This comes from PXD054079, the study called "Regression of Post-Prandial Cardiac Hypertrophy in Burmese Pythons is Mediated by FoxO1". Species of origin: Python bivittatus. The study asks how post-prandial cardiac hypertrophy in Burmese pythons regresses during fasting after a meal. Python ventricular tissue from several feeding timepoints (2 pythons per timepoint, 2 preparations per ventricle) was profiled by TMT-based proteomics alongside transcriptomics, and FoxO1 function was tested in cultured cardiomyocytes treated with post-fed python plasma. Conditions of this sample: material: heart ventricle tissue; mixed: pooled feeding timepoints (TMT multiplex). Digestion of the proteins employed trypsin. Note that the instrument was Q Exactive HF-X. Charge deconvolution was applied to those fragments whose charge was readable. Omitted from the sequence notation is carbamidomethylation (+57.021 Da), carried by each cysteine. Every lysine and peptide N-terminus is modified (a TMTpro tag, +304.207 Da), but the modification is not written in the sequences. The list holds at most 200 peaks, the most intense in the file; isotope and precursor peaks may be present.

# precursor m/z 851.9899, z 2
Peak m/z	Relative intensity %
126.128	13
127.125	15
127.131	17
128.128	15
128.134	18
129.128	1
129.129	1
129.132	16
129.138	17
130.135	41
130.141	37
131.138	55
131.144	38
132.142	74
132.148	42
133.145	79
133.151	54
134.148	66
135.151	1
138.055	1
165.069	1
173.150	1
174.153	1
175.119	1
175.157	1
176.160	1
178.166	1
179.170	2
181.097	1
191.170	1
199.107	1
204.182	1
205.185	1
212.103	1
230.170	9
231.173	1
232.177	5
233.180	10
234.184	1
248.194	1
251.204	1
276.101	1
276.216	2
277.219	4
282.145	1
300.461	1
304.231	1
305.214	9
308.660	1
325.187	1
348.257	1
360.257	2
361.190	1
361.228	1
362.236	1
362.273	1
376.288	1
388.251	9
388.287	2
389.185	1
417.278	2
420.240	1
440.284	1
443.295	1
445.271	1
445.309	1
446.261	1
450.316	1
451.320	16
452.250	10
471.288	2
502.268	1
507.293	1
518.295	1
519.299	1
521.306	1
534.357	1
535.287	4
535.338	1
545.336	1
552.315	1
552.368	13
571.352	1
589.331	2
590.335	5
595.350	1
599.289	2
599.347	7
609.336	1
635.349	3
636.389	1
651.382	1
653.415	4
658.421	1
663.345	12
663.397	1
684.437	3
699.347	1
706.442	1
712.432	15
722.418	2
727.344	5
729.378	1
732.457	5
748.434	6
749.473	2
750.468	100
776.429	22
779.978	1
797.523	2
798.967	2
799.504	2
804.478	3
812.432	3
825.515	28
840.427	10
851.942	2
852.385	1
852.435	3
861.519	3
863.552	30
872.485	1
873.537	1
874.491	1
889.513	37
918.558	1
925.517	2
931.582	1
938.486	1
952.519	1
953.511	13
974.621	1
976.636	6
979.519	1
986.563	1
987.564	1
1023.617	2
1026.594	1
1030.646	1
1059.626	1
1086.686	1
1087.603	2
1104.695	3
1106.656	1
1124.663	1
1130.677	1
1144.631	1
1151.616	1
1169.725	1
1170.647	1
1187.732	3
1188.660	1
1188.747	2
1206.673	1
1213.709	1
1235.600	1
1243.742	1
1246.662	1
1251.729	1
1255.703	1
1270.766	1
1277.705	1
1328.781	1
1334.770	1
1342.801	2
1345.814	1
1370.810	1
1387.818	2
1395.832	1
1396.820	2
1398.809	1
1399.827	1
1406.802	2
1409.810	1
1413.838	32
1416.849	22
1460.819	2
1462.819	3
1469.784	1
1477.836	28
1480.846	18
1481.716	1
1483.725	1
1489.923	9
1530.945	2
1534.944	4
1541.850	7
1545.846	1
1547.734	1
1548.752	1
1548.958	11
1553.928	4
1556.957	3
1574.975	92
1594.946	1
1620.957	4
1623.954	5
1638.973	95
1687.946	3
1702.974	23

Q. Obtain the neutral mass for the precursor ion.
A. Neutral mass: 1701.965 Da; formula: (m/z − 1.00728) × 2.

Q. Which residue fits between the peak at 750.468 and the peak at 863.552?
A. It works out to 113.084, which fits leucine or isoleucine (L/I) (residue mass 113.084).

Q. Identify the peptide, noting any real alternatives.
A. M[Oxidation]M[Oxidation]QILPTTK - 0.99

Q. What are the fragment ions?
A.
m/z 750.468: y4
m/z 133.145: tag reporter
m/z 132.142: tag reporter
m/z 134.148: tag reporter
m/z 131.138: tag reporter
m/z 133.151: tag reporter
m/z 132.148: tag reporter
m/z 130.135: tag reporter
m/z 131.144: tag reporter
m/z 130.141: tag reporter
m/z 889.513: b5-CH4SO
m/z 863.552: y5
m/z 1702.974: p
m/z 776.429: b4-CH4SO
m/z 128.134: tag reporter
m/z 129.138: tag reporter
m/z 127.131: tag reporter
m/z 451.320: y1
m/z 129.132: tag reporter
m/z 128.128: tag reporter
m/z 127.125: tag reporter
m/z 953.511: b5
m/z 126.128: tag reporter
m/z 552.368: y2
m/z 663.345: b3-CH4SO
m/z 840.427: b4
m/z 452.250: b1
m/z 305.214: intact tag
m/z 976.636: y6
m/z 727.344: b3
m/z 732.457: y4-H2O
m/z 535.287: b2-CH4SO
m/z 653.415: y3
m/z 1187.732: y8-CH4SO
m/z 812.432: a4
m/z 1104.695: y7
m/z 925.517: a5
m/z 599.289: b2
m/z 389.185: internal-M[Oxidation]QI
m/z 1251.729: y8
m/z 1188.660: b8-CH4SO
m/z 535.338: y2-NH3
m/z 636.389: y3-NH3
m/z 699.347: a3
m/z 1086.686: y7-H2O
m/z 1151.616: b7
m/z 135.151: tag reporter
m/z 129.128: tag reporter
m/z 534.357: y2-H2O
m/z 987.564: b6-CH4SO M+1
m/z 129.129: tag reporter
m/z 986.563: b6-CH4SO
m/z 502.268: internal-M[Oxidation]QIL

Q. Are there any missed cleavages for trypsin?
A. None were missed.